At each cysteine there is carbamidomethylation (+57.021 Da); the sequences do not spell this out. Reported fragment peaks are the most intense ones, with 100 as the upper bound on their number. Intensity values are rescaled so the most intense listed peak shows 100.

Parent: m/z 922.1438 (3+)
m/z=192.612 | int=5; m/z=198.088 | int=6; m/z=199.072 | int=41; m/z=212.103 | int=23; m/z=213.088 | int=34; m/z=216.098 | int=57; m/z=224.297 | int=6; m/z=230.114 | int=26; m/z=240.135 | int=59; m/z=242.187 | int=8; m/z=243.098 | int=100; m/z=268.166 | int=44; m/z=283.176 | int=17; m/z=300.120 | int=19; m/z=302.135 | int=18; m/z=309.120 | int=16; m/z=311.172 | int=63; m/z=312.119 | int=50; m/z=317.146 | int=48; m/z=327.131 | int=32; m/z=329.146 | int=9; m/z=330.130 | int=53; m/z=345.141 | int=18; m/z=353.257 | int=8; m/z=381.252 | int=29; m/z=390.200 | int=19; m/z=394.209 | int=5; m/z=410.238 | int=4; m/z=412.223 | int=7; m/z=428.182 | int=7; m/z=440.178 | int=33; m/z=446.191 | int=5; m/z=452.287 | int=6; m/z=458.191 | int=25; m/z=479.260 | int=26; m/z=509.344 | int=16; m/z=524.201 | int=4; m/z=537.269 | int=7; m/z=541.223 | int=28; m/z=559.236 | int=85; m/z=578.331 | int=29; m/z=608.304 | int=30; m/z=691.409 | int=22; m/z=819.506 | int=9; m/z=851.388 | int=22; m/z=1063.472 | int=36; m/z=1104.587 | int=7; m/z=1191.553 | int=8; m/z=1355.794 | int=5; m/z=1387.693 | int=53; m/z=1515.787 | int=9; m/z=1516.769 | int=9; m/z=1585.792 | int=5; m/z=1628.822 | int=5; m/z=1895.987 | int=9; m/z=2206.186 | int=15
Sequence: [Acetyl]-AESQTPAAAPAVIKPVKPDQDAFNEK (confidence 0.99)
PTMs: acetylation on the N-terminus
Elemental formula: C122H194N32O41
Theoretical neutral mass: 2763.4079 Da
Intensity explained: 81%
Backbone bonds with an ion: 12 of 25
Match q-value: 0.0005
Species: Sordaria macrospora
Observed mass: 2763.410 Da
Order taken from the database: A1-E2, P6-I13, P15-V16, P18-D19, Q20-D21, N24-K26
Fragment matches:
- 390.200: y3
- 537.269: y4
- 608.304: y5
- 851.388: y7
- 1063.472: y9
- 1191.553: y10
- 1387.693: y12
- 1515.787: y13
- 2206.186: y21
- 243.098: b2
- 330.130: b3
- 458.191: b4
- 559.236: b5
- 312.119: b3-H2O
- 440.178: b4-H2O
- 541.223: b5-H2O
- 302.135: a3
- 198.088: internal-SQ-H2O
- 212.103: internal-QT-H2O
- 213.088: internal-PD
- 216.098: internal-SQ
- 230.114: internal-QT
- 240.135: internal-PAA
- 242.187: internal-IK
- 268.166: internal-PAV
- 311.172: internal-PAAA
- 317.146: internal-SQT
- 327.131: internal-ESQ-H2O
- 345.141: internal-ESQ
- 381.252: internal-PAVI
- 446.191: internal-ESQT
- 479.260: internal-PAAAPA
- 509.344: internal-PAVIK

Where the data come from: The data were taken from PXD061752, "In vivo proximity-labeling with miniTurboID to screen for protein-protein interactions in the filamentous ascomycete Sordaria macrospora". The sample was prepared from Sordaria macrospora. Sample details: material: mycelium, biotin affinity-enriched proteins; medium: Biomalt maize medium. Digestion enzyme: trypsin. Acquisition was done on Q Exactive HF. The software merged each recognised isotope cluster into one peak at charge 1.